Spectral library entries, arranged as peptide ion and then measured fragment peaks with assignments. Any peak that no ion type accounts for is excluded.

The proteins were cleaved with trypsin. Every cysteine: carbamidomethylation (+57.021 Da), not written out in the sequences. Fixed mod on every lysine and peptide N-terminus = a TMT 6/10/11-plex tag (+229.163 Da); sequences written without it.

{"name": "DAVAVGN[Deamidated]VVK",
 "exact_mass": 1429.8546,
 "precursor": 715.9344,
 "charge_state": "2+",
 "ions": {"230.1698": [100, "whole tag"],"586.3380": [76, "b4"],"857.4539": [58, "b7"],"416.2322": [56, "b2"],"515.3020": [55, "b3"],"746.4605": [51, "y5"],"916.5656": [39, "y7"],"574.4108": [34, "y3"],"685.4033": [30, "b5"],"845.5264": [29, "y6"],"376.2750": [25, "y1"],"707.9214": [24, "precursor-NH3++ isotope"],"487.3068": [24, "a3"],"707.4164": [23, "precursor-NH3++"],"689.4385": [23, "y4"],"388.2408": [19, "a2"],"475.3445": [19, "y2"],"345.1949": [19, "b1"],"742.4297": [15, "b6"],"558.3430": [12, "a4"],"557.3812": [11, "y3-NH3"]}}
Certainty: 99%

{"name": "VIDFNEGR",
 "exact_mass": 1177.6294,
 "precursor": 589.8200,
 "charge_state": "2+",
 "ions": {"230.1696": [100, "whole tag"],"175.1171": [82, "y1"],"232.1395": [61, "y2"],"622.2930": [45, "y5"],"158.0903": [43, "y1-NH3"],"557.3495": [32, "b3"],"120.0781": [21, "immonium F"],"301.2450": [19, "a1"],"850.4041": [18, "y7"],"737.3165": [18, "y6"],"818.4515": [17, "b5"],"947.5031": [13, "b6"],"704.4177": [12, "b4"],"229.1167": [9, "int(ID)"],"919.5054": [7, "a6"],"442.3228": [6, "b2"],"580.8162": [5, "precursor-H2O++"],"1004.5192": [5, "b7"]}}
Certainty: 99%

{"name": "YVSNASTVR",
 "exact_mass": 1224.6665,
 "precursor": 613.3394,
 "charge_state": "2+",
 "ions": {"175.1176": [100, "y1"],"230.1696": [53, "whole tag"],"833.4432": [35, "y8"],"158.0916": [31, "y1-NH3"],"693.3733": [30, "b4"],"734.3784": [29, "y7"],"136.0737": [27, "immonium Y"],"764.4116": [27, "b5"],"393.2309": [25, "b1"],"604.3327": [23, "precursor-H2O++"],"492.2999": [23, "b2"],"952.4918": [22, "b7"],"851.4416": [17, "b6"],"579.3322": [14, "b3"],"934.4875": [14, "b7-H2O"],"365.2382": [10, "a1"],"257.1617": [8, "y2-NH3"],"464.3083": [7, "a2"],"202.0796": [7, "int(SN)"],"112.0872": [6, "immonium R-NH3"],"561.3187": [5, "b3-H2O"],"551.3439": [4, "a3"],"665.3795": [4, "a4"],"823.4504": [4, "a6"],"736.4129": [4, "a5"],"647.3424": [4, "y6"],"274.1841": [4, "y2"]}}
Certainty: 99%

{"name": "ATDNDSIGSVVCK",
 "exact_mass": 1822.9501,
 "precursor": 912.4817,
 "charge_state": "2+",
 "ions": {"746.3462": [100, "b5"],"1078.6075": [74, "y8"],"903.4688": [63, "precursor-H2O++"],"517.2803": [54, "b3"],"230.1688": [43, "whole tag"],"635.3691": [37, "y3"],"536.3047": [36, "y2"],"631.3309": [25, "b4"],"878.4949": [23, "y6"],"833.3730": [20, "b6"],"946.4669": [18, "b7"],"903.9559": [15, "precursor-NH3++"],"734.4340": [15, "y4"],"991.5785": [14, "y7"],"402.2520": [13, "b2"],"815.3646": [11, "b6-H2O"],"821.4796": [11, "y5"]}}
Certainty: 99%